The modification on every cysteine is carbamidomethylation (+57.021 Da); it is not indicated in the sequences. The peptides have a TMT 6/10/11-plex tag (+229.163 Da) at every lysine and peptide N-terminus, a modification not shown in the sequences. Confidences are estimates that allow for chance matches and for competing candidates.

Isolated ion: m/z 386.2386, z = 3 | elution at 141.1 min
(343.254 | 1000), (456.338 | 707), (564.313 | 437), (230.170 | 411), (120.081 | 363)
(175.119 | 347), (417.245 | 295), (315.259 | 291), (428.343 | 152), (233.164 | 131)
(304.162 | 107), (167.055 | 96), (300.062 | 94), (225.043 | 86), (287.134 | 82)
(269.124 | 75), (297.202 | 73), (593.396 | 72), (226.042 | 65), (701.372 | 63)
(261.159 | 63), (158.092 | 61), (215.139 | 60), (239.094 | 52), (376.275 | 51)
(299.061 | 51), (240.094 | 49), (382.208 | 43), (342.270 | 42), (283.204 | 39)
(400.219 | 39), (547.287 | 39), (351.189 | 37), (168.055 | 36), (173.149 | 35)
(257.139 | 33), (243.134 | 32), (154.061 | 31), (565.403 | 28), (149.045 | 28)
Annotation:
ion	m/z
y1	175.119
y2	304.162
y3	417.245
y4	564.313
y5	701.372
y5^2	351.189
b1	343.254
b2	456.338
b3	593.396
b3^2	297.202
y1-NH3	158.092
y2-NH3	287.134
y3-NH3	400.219
y4-NH3	547.287
a1	315.259
a2	428.343
a3	565.403
internal LE-CO	215.139
internal FL-CO	233.164
internal LE	243.134
internal FL	261.159
imm. F	120.081
tag ion	230.170
Peptide call: LIHFLER
Match confidence: 99%
Also possible: none found
Formula: C52[13C]4H90N13[15N]O12
Precursor error: -2.4 ppm
Bonds covered: 6 of 6
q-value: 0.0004
Measured neutral mass: 1155.694 Da
Order not fixed by the main ion series: none

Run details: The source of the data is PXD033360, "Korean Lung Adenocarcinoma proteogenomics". The sample was sourced from Homo sapiens. Proteins were proteolysed with trypsin. Fragment spectra were generated by HCD and measured on Q Exactive.